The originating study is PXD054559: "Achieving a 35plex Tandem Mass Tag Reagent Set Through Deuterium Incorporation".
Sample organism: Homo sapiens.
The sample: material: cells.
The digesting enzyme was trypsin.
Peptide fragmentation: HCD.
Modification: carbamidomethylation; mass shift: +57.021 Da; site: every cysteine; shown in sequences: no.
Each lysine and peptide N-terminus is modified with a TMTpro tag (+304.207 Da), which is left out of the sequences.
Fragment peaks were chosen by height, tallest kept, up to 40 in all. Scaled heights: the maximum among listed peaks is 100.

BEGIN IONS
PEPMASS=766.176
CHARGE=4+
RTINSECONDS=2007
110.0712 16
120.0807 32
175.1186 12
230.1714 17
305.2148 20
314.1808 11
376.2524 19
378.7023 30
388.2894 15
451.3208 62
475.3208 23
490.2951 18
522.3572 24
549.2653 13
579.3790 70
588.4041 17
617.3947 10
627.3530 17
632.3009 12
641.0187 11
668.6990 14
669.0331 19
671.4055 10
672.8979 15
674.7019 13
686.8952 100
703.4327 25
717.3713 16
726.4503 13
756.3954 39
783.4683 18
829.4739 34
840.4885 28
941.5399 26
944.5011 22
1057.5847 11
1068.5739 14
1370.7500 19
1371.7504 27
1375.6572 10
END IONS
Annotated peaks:
110.0712  Imm-H
120.0807  Imm-F
305.2148  whole tag
314.1808  b3++
378.7023  b4++
451.3208  y1
490.2951  b2
522.3572  y2
549.2653  int. PPPAGE
579.3790  y3
617.3947  int. PSK
627.3530  b3
641.0187  b13+++
674.7019  b14+++
686.8952  b7++
726.4503  y4
756.3954  b4
783.4683  y5
840.4885  y6
941.5399  y7
Putative peptide: GQHEPSKPPPAGETVTGGFGAK [99%]
Modified residues: only the fixed ones | Elemental formula: C118[13C]21H220N30[15N]6O40 | Theoretical neutral mass: 3060.6814 Da | Matched intensity: 62% | Backbone bonds with an ion: 13 of 21 | Protein's organism: Homo sapiens